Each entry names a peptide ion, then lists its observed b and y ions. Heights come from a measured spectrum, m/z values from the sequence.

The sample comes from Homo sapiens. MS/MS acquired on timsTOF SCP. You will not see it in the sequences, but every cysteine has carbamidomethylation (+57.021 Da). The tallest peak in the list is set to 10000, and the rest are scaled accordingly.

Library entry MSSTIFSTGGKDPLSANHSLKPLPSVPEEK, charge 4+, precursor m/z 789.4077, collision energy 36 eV
(498.274, 9248) y9²⁺
(502.251, 6167) y4
(655.308, 4211) b13²⁺
(755.366, 5415) b15²⁺
(785.404, 977) y7
(787.930, 677) y14²⁺
(790.885, 10000) b16²⁺
(898.488, 3384) y8
(1236.720, 6240) y11
(1323.752, 2030) y12

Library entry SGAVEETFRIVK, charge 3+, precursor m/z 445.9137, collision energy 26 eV
(359.265, 3445) y3
(382.245, 10000) y6²⁺
(446.766, 5498) y7²⁺
(511.287, 9336) y8²⁺
(515.366, 2583) y4
(560.822, 6289) y9²⁺
(596.340, 8013) y10²⁺
(624.851, 662) y11²⁺
(763.482, 1655) y6
(892.525, 5962) y7
(1021.568, 4834) y8

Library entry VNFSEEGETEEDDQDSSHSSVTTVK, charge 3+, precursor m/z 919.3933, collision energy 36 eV
(361.187, 8149) b3
(448.219, 6973) b4
(516.770, 5630) y10²⁺
(577.262, 3110) b5
(706.304, 5376) b6
(721.409, 5547) y7
(763.326, 6553) b7
(817.861, 8569) y15²⁺
(882.382, 9077) y16²⁺
(892.368, 5967) b8
(945.500, 4707) y9
(997.427, 7393) y18²⁺
(1025.938, 9326) y19²⁺
(1090.459, 9834) y20²⁺
(1154.952, 10000) b21²⁺
(1154.980, 2269) y21²⁺
(1198.496, 4873) y22²⁺
(1272.031, 6724) y23²⁺

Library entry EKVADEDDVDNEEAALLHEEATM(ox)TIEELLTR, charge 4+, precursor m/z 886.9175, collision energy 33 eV
(276.167, 7974) y2
(389.251, 3374) y3
(502.335, 3191) y4
(543.277, 4907) b5
(631.377, 5581) y5
(760.420, 10000) y6
(873.504, 3926) y7
(974.552, 4907) y8
(1393.121, 5278) b25²⁺

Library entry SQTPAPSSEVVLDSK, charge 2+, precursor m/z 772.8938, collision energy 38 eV
(216.098, 8345) b2
(234.145, 6689) y2
(317.146, 10000) b3
(414.198, 3621) b4
(462.256, 6260) y4
(485.235, 3987) b5
(561.324, 3804) y5
(660.393, 9326) y6
(669.320, 3435) b7
(789.435, 4233) y7
(876.467, 3743) y8
(963.499, 2147) y9
(1060.552, 5093) y10
(1083.532, 4663) b11
(1131.589, 1963) y11
(1228.642, 4172) y12
(1329.690, 2576) y13

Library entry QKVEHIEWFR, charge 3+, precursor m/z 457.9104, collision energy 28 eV
(257.161, 3923) b2
(322.187, 7769) y2
(508.267, 8540) y3
(508.751, 10000) y7²⁺
(622.331, 5386) b5
(622.333, 4846) y9²⁺
(637.309, 7310) y4
(750.393, 3308) y5
(887.452, 4307) y6
(1016.495, 5000) y7

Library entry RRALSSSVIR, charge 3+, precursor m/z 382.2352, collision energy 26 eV
(288.203, 8320) y2
(379.717, 7788) b7²⁺
(387.271, 7710) y3
(429.251, 10000) b8²⁺
(474.303, 9312) y4
(494.799, 687) y9²⁺
(497.331, 7402) b4
(561.336, 8091) y5
(584.363, 6562) b5
(648.367, 10000) y6
(832.489, 3740) y8

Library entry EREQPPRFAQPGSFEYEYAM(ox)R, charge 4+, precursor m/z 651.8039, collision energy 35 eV
(278.631, 8076) y4²⁺
(322.154, 5649) y2
(343.152, 6191) y5²⁺
(393.191, 4644) y3
(415.194, 2343) b3
(424.684, 1130) y6²⁺
(489.205, 5273) y7²⁺
(543.252, 3892) b4
(556.255, 2510) y4
(556.286, 5688) b9²⁺
(620.315, 10000) b10²⁺
(640.305, 2260) b5
(668.841, 3557) b11²⁺
(685.297, 5566) y5
(697.352, 3850) b12²⁺
(740.868, 3682) b13²⁺
(814.402, 6274) b14²⁺
(848.361, 4226) y6
(878.924, 3809) b15²⁺
(960.455, 4644) b16²⁺
(977.403, 3975) y7
(1024.977, 2260) b17²⁺
(1095.507, 3430) y18²⁺
(1124.472, 3933) y8
(1239.623, 377) b10

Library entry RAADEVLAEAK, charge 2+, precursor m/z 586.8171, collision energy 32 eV
(218.150, 3555) y2
(347.193, 4778) y3
(414.210, 8110) b4
(418.230, 9722) y4
(531.314, 4333) y5
(543.252, 4666) b5
(630.382, 4333) y6
(642.321, 9722) b6
(755.405, 3279) b7
(759.425, 7334) y7
(826.442, 10000) b8
(955.484, 3445) b9
(1016.526, 3777) y10
(1026.521, 2333) b10

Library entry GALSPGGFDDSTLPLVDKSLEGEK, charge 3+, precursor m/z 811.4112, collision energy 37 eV
(426.235, 5430) b5
(802.373, 6597) b9
(815.930, 10000) y15²⁺
(1004.000, 3960) y19²⁺
(1004.526, 508) y9
(1096.042, 4873) y21²⁺
(1105.480, 2690) b12

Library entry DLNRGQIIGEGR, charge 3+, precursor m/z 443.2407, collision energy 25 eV
(266.148, 4170) y5²⁺
(342.675, 4043) b6²⁺
(343.161, 3831) b3
(361.183, 3022) y3
(399.217, 4255) b7²⁺
(418.204, 6172) y4
(493.281, 4170) y9²⁺
(499.262, 3831) b4
(531.289, 8555) y5
(550.302, 4810) y10²⁺
(556.284, 3533) b5
(644.373, 3660) y6
(684.342, 10000) b6
(797.426, 7148) b7

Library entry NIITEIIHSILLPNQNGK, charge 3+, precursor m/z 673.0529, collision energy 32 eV
(228.134, 6860) b2
(329.169, 8174) y6²⁺
(341.218, 3940) b3
(560.279, 3066) y5
(610.841, 10000) y11²⁺
(657.331, 5034) y6
(770.416, 5693) y7
(788.446, 4890) y14²⁺
(838.970, 4380) y15²⁺
(883.500, 3503) y8
(895.512, 6714) y16²⁺
(1083.616, 1533) y10
(1220.675, 3213) y11